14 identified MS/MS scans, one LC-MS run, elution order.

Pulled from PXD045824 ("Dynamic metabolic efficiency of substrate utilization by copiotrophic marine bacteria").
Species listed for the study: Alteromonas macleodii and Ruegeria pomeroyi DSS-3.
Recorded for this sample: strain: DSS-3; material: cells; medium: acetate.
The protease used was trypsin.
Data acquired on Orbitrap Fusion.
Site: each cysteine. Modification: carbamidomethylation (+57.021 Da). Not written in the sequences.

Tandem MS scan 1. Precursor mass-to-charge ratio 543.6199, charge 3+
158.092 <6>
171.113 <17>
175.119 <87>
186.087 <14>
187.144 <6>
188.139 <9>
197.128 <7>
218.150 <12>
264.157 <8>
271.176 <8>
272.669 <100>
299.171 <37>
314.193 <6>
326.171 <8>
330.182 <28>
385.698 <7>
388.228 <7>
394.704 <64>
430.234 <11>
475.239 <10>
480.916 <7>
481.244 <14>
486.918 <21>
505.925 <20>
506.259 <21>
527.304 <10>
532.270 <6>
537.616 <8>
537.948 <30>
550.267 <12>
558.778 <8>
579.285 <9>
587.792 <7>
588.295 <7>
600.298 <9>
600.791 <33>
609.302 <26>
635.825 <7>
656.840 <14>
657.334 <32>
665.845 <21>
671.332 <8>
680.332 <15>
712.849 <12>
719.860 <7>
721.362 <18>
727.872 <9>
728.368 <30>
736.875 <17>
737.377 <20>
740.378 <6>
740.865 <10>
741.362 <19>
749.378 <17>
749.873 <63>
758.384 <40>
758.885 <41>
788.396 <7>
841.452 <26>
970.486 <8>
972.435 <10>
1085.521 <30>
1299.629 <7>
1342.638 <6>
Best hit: LGQLTGRDEDNVRR 99%
Mods: none | Bond coverage: 9 of 13 | Neutral mass: 1627.838 Da
Assigned peaks:
158.092: y1-NH3
171.113: b2
175.119: y1
186.087: int GQ
264.157: y4-NH3 2+
271.176: a3
272.669: y4 2+
299.171: b3
314.193: y2-NH3
330.182: y5 2+
385.698: y6-H2O 2+
394.704: y6 2+
486.918: y12 3+
505.925: y13 3+
506.259: y13 3+ M+1
527.304: y4-NH3
537.616: precursor-H2O 3+
537.948: precursor-NH3 3+
550.267: y9-NH3 2+
558.778: y9 2+
600.298: y10-H2O 2+
600.791: y10-NH3 2+
609.302: y10 2+
656.840: y11-H2O 2+
657.334: y11-NH3 2+
665.845: y11 2+
721.362: y12-NH3 2+
727.872: b13 2+
749.378: y13-H2O 2+
749.873: y13-NH3 2+
758.384: y13 2+
758.885: y13 2+ M+1
788.396: y6
841.452: b8
970.486: b9
1085.521: b10

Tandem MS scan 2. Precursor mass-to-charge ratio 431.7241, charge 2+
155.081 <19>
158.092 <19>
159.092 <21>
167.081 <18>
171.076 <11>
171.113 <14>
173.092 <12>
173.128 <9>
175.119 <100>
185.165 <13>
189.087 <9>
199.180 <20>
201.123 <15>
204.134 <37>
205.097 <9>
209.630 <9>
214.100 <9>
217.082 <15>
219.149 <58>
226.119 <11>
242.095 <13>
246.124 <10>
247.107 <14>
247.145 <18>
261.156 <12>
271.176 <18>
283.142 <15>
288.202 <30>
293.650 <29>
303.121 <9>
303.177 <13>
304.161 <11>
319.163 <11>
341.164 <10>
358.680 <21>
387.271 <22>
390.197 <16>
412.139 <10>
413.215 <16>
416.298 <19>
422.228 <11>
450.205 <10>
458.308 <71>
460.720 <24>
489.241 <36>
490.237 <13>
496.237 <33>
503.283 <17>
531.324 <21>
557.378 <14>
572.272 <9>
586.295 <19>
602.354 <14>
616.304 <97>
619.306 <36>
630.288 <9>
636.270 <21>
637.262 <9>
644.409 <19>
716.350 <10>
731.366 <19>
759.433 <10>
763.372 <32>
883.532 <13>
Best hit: VFGEPASR 95%
Mods: none | Bond coverage: 3 of 7 | Neutral mass: 861.434 Da
Assigned peaks:
158.092: y1-NH3
175.119: y1
219.149: a2
247.145: b2
413.215: y4-NH3
616.304: y6
763.372: y7
Likely co-fragmented peptide: TDLDKLR (2+), giving b2 217.082, y2 288.202, y3 416.298, y4 531.324, y5 644.409, y6 759.433

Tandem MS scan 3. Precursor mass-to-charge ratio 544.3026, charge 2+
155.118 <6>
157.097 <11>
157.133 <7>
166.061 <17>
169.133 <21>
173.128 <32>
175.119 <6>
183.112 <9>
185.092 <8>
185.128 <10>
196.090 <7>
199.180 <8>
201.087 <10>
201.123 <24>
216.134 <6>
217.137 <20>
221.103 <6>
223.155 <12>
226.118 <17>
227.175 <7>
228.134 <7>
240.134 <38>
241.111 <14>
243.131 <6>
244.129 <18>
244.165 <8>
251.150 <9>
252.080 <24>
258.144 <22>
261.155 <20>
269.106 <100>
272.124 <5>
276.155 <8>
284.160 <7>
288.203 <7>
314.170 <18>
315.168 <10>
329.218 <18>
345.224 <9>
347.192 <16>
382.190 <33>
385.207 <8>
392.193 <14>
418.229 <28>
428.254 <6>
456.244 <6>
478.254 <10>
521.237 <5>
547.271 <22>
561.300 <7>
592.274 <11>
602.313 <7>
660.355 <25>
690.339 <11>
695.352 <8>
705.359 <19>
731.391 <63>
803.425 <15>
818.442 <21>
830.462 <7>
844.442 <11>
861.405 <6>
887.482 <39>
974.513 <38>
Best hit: LSGVALEAAEK 99%
Mods: none | Bond coverage: 9 of 10 | Neutral mass: 1086.591 Da
Assigned peaks:
173.128: a2
183.112: b2-H2O
201.123: b2
226.118: int SGV-H2O
228.134: int GVA
240.134: b3-H2O
244.129: int SGV
258.144: b3
272.124: int EAA
276.155: y2
314.170: int ALE
315.168: int SGVA
347.192: y3
385.207: int ALEA
418.229: y4
547.271: y5
660.355: y6
731.391: y7
830.462: y8
887.482: y9
974.513: y10
Likely co-fragmented peptide: MHILAEMNK (2+), giving y2 261.155, b2 269.106, b3 382.190, y3 392.193, y4 521.237, y5 592.274, b6 695.352, y6 705.359, y7 818.442

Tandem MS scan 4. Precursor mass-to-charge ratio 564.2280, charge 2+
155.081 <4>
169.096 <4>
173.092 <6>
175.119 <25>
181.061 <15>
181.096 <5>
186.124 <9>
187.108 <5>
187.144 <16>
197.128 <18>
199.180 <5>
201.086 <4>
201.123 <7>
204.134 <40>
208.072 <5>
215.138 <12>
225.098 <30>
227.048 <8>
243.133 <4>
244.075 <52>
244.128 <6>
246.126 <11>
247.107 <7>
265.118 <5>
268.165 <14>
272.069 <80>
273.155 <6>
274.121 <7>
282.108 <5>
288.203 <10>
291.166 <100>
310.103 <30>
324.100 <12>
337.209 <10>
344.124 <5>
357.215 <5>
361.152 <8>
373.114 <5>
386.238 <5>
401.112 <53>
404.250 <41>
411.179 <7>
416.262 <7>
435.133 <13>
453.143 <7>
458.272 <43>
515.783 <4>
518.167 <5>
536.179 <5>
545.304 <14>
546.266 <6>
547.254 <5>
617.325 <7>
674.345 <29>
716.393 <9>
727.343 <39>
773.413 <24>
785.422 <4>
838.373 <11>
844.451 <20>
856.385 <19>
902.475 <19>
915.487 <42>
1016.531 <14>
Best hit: [Gln->pyro-Glu]-QCEYCLSGK 99%
Mods: cyclisation to pyroglutamate on the N-terminus | Bond coverage: 5 of 8 | Neutral mass: 1126.441 Da
Assigned peaks:
186.124: y2-H2O
187.108: y2-NH3
201.123: int LS
204.134: y2
244.075: a2
246.126: int CL-CO
272.069: b2
273.155: y3-H2O
274.121: int CL
291.166: y3
324.100: int YC
361.152: int CLS
373.114: a3
386.238: y4-H2O
401.112: b3
404.250: y4
435.133: int CEY-H2O
453.143: int CEY
546.266: y5-H2O
547.254: y5-NH3
727.343: y6
838.373: y7-H2O
856.385: y7

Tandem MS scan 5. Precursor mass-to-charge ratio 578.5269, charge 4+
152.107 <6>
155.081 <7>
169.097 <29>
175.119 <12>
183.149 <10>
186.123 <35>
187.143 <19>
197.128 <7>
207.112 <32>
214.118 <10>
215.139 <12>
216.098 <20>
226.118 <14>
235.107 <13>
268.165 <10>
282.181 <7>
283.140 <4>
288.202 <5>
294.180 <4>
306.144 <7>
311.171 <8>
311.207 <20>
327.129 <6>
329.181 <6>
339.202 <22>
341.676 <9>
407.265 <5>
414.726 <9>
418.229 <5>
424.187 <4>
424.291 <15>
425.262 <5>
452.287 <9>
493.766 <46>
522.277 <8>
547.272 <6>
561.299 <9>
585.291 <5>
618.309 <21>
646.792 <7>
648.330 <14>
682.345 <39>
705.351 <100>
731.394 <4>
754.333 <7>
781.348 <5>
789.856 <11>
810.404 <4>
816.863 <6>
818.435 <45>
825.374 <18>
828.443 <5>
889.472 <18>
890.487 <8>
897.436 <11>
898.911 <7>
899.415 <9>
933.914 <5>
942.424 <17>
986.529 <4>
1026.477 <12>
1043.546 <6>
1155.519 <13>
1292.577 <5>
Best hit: LTNVSFAATNHEESQPCHLR 99%
Mods: only the fixed ones | Bond coverage: 17 of 19 | Neutral mass: 2310.078 Da
Assigned peaks:
175.119: y1
187.143: a2
197.128: b2-H2O
215.139: b2
288.202: y2
306.144: int SFA
311.171: b3-H2O
329.181: b3
341.676: y5 2+
425.262: y3
585.291: y4
646.792: y10 2+
682.345: y5
754.333: y12 2+
781.348: y13-NH3 2+
789.856: y13 2+
810.404: y6
816.863: y14-NH3 2+
825.374: y14 2+
897.436: y7
898.911: y15 2+
899.415: y15 2+ M+1
933.914: y16-NH3 2+
942.424: y16 2+
1026.477: y8
1155.519: y9
1292.577: y10
Likely co-fragmented peptide: LGPALGSGEVTR (2+), giving b3 268.165, b4 339.202, b5 452.287, y5 561.299, y6 648.330, y7 705.351, y8 818.435, y9 889.472, y10 986.529, y11 1043.546

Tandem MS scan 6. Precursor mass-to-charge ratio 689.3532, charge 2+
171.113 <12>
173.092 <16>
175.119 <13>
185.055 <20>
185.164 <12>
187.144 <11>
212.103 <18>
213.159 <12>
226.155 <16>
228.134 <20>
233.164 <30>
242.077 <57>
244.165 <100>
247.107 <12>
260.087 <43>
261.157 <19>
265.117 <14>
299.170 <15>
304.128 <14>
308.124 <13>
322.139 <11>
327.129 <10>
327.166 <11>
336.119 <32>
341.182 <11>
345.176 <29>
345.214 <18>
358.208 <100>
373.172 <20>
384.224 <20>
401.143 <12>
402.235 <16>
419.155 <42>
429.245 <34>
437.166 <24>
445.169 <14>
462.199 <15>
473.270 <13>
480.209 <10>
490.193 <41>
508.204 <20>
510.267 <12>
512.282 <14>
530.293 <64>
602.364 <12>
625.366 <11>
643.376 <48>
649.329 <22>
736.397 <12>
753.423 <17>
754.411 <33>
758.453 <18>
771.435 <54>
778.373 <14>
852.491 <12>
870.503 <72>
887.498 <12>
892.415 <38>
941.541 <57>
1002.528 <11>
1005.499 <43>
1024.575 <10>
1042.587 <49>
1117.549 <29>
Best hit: DGYTAVQLGAGTPK 99%
Mods: none | Bond coverage: 10 of 13 | Neutral mass: 1376.692 Da
Assigned peaks:
171.113: int AV
173.092: int TA
226.155: y2-H2O
228.134: int VQ
244.165: y2
247.107: int YT-H2O
265.117: int YT
299.170: int AVQ
304.128: int GYT-H2O
308.124: a3
322.139: int GYT
327.166: int AGTP
336.119: b3
345.214: y3
384.224: y4-H2O
402.235: y4
419.155: b4-H2O
437.166: b4
473.270: y5
480.209: a5
490.193: b5-H2O
508.204: b5
512.282: y6-H2O
530.293: y6
625.366: y7-H2O
643.376: y7
753.423: y8-H2O
754.411: y8-NH3
771.435: y8
852.491: y9-H2O
870.503: y9
941.541: y10
1024.575: y11-H2O
1042.587: y11
Likely co-fragmented peptide: DSGILNEGYAPNK (2+), giving b3 260.087, y2 261.157, y3 358.208, b4 373.172, y4 429.245, y6 649.329, y7 778.373, y8 892.415, y9 1005.499

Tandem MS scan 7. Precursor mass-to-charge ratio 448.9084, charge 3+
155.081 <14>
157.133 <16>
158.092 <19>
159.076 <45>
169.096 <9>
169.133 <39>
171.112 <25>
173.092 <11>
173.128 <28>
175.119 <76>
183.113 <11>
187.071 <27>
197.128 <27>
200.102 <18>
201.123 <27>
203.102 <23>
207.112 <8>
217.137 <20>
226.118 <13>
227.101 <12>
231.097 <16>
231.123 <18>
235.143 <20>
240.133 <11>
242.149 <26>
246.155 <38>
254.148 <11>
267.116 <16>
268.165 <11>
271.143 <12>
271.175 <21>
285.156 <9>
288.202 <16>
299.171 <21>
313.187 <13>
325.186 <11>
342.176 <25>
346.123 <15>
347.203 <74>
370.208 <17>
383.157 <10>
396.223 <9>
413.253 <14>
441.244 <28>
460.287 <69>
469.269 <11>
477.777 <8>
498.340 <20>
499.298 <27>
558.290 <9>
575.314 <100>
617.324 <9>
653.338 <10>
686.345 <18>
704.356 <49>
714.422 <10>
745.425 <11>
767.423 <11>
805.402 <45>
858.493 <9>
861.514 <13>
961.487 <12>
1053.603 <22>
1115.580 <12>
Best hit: AAVAAGVTEDLTAR 99%
Mods: none | Bond coverage: 11 of 13 | Neutral mass: 1343.703 Da
Assigned peaks:
155.081: int TA-H2O
158.092: y1-NH3
171.112: int AV
173.092: int TA
173.128: int VT-CO
175.119: y1
183.113: int VT-H2O
200.102: int AAG
201.123: int VT
203.102: int TE-CO
231.097: int TE
242.149: b3
246.155: y2
299.171: int VAAG
313.187: b4
346.123: int TED
347.203: y3
413.253: a6
441.244: b6
460.287: y4
558.290: y5-NH3
575.314: y5
686.345: y6-H2O
704.356: y6
805.402: y7
961.487: y9

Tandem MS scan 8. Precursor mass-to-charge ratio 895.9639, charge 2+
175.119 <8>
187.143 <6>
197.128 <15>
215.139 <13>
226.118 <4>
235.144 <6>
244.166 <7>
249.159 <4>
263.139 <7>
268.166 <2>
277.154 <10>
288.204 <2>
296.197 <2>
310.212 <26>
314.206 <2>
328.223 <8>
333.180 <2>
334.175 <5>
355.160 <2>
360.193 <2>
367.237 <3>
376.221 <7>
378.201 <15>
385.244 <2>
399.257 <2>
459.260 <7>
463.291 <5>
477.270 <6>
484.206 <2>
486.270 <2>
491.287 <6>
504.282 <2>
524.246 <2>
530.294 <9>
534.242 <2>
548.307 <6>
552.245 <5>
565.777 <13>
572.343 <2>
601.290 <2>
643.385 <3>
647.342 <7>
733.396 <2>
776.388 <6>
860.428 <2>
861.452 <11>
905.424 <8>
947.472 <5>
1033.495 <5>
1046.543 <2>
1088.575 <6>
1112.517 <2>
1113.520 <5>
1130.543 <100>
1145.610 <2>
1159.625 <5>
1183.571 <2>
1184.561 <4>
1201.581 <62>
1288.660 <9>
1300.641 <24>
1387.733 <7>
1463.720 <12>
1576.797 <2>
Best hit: ITLYVAPQEEGNSTLR 99%
Mods: none | Bond coverage: 11 of 15 | Neutral mass: 1789.913 Da
Assigned peaks:
175.119: y1
187.143: a2
197.128: b2-H2O
215.139: b2
226.118: int PQ
235.144: int YV-CO
249.159: int LY-CO
263.139: int YV
268.166: int VAP
277.154: int LY
288.204: y2
310.212: b3-H2O
328.223: b3
334.175: int YVA
355.160: int PQE
360.193: int TLY-H2O
376.221: int LYV
378.201: int TLY
459.260: y4-NH3
463.291: a4
477.270: int TLYV
484.206: int PQEE
491.287: b4
565.777: y10 2+
572.343: b5-H2O
601.290: y11 2+
643.385: b6-H2O
647.342: y6
776.388: y7
905.424: y8
1033.495: y9
1112.517: y10-H2O
1113.520: y10-NH3
1130.543: y10
1183.571: y11-H2O
1201.581: y11
1300.641: y12
1463.720: y13
1576.797: y14
Likely co-fragmented peptide: EFKVEANIGAPQVAYR (2+), giving b4 504.282, y6 733.396, y8 861.452, y11 1159.625, y12 1288.660, y13 1387.733

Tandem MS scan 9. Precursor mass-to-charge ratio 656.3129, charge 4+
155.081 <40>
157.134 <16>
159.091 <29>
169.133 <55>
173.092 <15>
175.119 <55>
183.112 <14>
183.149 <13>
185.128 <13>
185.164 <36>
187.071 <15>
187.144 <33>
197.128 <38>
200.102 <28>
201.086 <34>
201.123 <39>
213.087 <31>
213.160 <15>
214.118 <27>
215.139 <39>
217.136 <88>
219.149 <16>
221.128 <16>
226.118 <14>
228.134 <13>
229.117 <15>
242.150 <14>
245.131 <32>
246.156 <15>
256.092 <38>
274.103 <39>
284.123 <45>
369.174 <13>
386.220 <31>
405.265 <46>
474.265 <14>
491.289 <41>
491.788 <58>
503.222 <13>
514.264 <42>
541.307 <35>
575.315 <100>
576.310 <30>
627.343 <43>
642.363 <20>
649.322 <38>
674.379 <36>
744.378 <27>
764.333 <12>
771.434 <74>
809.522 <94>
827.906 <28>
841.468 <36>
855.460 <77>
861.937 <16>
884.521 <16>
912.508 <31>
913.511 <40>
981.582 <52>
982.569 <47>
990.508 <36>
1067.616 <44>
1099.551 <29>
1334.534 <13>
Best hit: DGTITFDDEDGREWTLPVTGGNVK 90%
Mods: none | Bond coverage: 6 of 23 | Neutral mass: 2621.222 Da
Assigned peaks:
159.091: W immonium
256.092: b3-H2O
274.103: b3
369.174: b4-H2O
386.220: y8 2+
474.265: y5
575.315: y6
674.379: y7
771.434: y8
884.521: y9

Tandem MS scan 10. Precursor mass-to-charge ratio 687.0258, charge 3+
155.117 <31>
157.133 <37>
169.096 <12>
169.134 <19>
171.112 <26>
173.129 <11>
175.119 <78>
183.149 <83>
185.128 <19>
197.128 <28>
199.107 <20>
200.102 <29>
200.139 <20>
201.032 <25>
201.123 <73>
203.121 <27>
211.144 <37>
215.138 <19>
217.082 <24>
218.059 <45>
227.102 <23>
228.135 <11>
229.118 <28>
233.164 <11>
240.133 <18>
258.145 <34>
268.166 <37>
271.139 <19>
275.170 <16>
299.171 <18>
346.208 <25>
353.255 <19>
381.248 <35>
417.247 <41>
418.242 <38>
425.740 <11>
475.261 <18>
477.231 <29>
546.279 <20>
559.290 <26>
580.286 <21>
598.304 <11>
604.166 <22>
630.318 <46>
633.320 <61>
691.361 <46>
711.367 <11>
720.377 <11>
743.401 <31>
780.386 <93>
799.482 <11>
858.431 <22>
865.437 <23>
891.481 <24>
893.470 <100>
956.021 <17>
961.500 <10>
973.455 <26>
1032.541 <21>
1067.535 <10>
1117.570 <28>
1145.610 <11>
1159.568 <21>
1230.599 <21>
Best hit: GCPIGIIANNGVIFSEAAQK 99%
Mods: only the fixed ones | Bond coverage: 10 of 19 | Neutral mass: 2058.056 Da
Assigned peaks:
218.059: b2
258.145: y2-NH3
268.166: int PIG
271.139: int NGV
275.170: y2
299.171: int IAN
346.208: y3
381.248: int PIGI
417.247: y4
546.279: y5
580.286: b6-H2O
598.304: b6
630.318: y12-H2O 2+
633.320: y6
780.386: y7
893.470: y8
1032.541: y10-NH3
1067.535: b11
1145.610: y11-H2O
Likely co-fragmented peptide: GGVTLSEMVAPESLTLSGEGK (3+), giving y5 477.231, y7 691.361, y9 891.481, y11 1117.570

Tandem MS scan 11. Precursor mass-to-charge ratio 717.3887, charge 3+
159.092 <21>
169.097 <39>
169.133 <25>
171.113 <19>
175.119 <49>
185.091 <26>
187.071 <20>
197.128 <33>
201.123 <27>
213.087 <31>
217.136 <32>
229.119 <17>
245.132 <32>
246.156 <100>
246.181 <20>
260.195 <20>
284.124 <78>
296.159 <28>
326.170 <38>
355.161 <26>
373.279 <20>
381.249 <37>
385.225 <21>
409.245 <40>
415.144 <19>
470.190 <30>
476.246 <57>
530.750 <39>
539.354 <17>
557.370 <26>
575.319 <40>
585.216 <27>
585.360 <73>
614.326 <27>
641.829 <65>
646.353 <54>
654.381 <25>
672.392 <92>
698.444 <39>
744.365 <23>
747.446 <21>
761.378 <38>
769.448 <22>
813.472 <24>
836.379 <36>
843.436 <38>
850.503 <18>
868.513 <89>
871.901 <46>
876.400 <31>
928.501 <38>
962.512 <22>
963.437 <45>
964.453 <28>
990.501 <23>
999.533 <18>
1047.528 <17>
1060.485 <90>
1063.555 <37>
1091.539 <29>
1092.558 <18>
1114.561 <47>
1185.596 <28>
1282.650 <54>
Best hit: KTITIDPVPADADDLPDLLK 99%
Mods: none | Bond coverage: 13 of 19 | Neutral mass: 2149.144 Da
Assigned peaks:
260.195: y2
284.124: int PAD
326.170: int IDP
355.161: int PADA
373.279: y3
385.225: b7 2+
470.190: int PADAD
539.354: b5-H2O
557.370: b5
585.216: int PADADD
585.360: y5
641.829: y12 2+
654.381: b6-H2O
672.392: b6
698.444: y6
769.448: b7
813.472: y7
850.503: b8-H2O
868.513: b8
928.501: y8
999.533: y9
1114.561: y10
1185.596: y11
1282.650: y12

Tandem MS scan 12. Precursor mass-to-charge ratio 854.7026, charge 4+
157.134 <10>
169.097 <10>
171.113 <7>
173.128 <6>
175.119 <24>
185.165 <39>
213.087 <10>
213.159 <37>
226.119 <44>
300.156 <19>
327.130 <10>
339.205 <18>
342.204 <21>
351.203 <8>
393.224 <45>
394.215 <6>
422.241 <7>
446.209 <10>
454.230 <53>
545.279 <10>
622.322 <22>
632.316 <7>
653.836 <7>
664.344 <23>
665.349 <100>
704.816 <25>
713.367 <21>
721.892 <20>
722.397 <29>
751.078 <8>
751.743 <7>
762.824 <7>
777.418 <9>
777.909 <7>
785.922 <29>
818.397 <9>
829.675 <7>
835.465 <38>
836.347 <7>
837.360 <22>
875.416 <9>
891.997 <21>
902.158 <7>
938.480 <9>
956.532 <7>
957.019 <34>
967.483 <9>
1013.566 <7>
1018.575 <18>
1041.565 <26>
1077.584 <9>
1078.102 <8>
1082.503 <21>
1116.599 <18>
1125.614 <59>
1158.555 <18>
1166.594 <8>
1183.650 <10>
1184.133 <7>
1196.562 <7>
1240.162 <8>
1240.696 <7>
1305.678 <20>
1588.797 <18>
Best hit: LVSGGMPAPQLDPAGLELVQLPPLRSDGVDFAR 90%
Mods: none | Bond coverage: 15 of 32 | Neutral mass: 3414.781 Da
Assigned peaks:
169.097: int PA
171.113: int GL
175.119: y1
185.165: a2
213.087: int DP
213.159: b2
226.119: int PQ
300.156: int GLE
339.205: b4-H2O
342.204: int ELV
393.224: y3
454.230: int PQLD
545.279: b6
622.322: int PAPQLD
664.344: y6
665.349: y12 2+
713.367: b8
721.892: y13 2+
722.397: y13 2+ M+1
777.418: y14-NH3 2+
785.922: y14 2+
835.465: y15 2+
891.997: y16 2+
938.480: b10
956.532: y17 2+
1041.565: y19 2+
1116.599: y21-H2O 2+
1125.614: y21 2+
1166.594: b12

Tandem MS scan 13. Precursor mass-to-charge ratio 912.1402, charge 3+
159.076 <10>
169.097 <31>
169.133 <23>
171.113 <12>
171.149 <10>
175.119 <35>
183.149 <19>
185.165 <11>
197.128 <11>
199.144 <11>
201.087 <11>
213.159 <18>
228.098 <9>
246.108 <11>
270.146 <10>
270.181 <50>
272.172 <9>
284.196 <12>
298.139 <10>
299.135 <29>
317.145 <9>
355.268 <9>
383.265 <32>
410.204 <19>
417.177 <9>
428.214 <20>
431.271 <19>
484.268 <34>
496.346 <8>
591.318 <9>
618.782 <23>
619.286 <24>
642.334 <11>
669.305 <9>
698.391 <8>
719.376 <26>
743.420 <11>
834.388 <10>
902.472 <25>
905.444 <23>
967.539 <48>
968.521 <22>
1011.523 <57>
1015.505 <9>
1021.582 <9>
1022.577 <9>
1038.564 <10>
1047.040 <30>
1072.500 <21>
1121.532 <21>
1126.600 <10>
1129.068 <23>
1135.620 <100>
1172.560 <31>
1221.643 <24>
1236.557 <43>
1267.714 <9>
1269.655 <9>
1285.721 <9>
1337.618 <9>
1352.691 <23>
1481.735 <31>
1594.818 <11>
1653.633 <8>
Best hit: IGVILGFTGPIESLTPSM[Oxidation]ADGAELAMK 90%
Mods: oxidation on M18 | Bond coverage: 10 of 26 | Neutral mass: 2733.399 Da
Assigned peaks:
171.113: b2
270.181: b3
355.268: a4
383.265: b4
496.346: b5
591.318: y5
618.782: y12 2+
619.286: y12 2+ M+1
669.305: y13 2+
719.376: y7
834.388: y8
905.444: y9
1172.560: y12-CH4SO
1236.557: y12
1337.618: y13
Likely co-fragmented peptide: LGLMAQTGDAGGPVIDDQGTVVGMLLPAPATGQQLPR (4+), giving y1 175.119, y2 272.172, b3 284.196, y6 698.391, y10 1038.564, y11 1135.620

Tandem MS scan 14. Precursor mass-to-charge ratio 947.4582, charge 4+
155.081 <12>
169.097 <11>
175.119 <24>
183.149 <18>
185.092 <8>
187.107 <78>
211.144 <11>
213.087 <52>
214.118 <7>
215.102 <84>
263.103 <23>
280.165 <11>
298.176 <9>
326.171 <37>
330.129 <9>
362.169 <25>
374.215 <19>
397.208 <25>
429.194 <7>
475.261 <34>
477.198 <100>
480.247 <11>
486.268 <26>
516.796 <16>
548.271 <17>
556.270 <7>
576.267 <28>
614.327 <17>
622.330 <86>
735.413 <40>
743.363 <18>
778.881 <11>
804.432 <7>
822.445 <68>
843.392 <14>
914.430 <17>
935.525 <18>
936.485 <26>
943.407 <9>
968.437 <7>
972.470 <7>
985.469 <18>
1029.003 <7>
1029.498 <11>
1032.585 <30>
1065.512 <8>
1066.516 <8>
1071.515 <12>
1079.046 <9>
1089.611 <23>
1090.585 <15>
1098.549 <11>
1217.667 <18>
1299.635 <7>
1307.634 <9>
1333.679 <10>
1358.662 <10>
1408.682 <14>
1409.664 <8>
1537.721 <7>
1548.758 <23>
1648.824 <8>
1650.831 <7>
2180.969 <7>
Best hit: DVFDVPDLATTNDDIVNGTHVSEDGAGPLSLFTAQR 90%
Mods: none | Bond coverage: 17 of 35 | Neutral mass: 3785.804 Da
Assigned peaks:
155.081: int GP
175.119: y1
183.149: int PL-CO
185.092: int PD-CO
187.107: a2
211.144: int PL
213.087: int PD
214.118: int VN
215.102: b2
263.103: int FD
280.165: int PLS-H2O
298.176: int PLS
326.171: int PDL
362.169: b3
374.215: y3
397.208: int PDLA
475.261: y4
477.198: b4
516.796: y9 2+
548.271: a5
576.267: b5
622.330: y5
735.413: y6
804.432: y7-H2O
822.445: y7
935.525: y8
972.470: b9
1029.003: y20 2+
1029.498: y20 2+ M+1
1032.585: y9
1089.611: y10
1217.667: y12
1548.758: y15